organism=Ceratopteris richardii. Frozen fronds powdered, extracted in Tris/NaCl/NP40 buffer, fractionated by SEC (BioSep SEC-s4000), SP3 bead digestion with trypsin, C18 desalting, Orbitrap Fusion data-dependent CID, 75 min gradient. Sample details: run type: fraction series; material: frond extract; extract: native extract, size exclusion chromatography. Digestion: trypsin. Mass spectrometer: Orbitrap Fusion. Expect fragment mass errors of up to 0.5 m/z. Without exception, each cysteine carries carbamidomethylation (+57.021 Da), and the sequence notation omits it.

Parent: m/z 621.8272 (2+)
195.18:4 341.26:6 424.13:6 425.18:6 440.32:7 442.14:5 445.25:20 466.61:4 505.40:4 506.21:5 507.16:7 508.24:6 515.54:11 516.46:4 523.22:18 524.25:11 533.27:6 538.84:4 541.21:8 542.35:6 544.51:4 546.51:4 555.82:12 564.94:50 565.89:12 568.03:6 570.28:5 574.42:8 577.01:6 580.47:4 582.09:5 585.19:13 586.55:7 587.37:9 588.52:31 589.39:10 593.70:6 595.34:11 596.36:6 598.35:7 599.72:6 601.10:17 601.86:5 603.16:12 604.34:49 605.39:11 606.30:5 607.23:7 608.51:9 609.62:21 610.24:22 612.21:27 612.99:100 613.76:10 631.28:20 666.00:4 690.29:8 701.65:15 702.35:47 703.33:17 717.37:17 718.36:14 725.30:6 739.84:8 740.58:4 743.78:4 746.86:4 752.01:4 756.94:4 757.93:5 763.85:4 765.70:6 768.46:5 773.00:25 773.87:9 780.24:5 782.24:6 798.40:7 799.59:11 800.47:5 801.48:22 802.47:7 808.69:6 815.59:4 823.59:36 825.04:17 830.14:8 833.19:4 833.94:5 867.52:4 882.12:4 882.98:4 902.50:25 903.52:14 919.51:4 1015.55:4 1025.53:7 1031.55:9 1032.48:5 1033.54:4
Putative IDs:
1. NPETVAWNLAK (very high, 99%)
Molecular formula: C56H87N15O17 | Monoisotopic mass: 1241.6404 Da | Precursor error: -0.5 ppm | Intensity explained: 39% | Cleavages seen: 8 of 10 | Protein: FAD-dependent oxidoreductase domain-containing protein 1 (KP509_04G082900, A0A8T2V2E1) | Protein positions: 183-193 | Measured neutral mass: 1241.640 Da | Order not shown by the fragments: N8-L9, A10-K11
Fragment annotation: 612.99 prec-H2O++ | 564.94 y10++ | 702.35 y6 | 612.21 b6 | 902.50 y8 | 801.48 y7 | 631.28 y5 | 445.25 y4 | 523.22 b5-H2O | 703.33 y6 isotope | 903.52 y8 isotope | 595.34 b6-NH3 | 1031.55 y9 | 541.21 b5 | 802.47 y7 isotope | 1025.53 b9 | 798.40 b7 | 424.13 b4-H2O | 341.26 b3 | 1032.48 y9 isotope | 442.14 b4 | 780.24 b7-H2O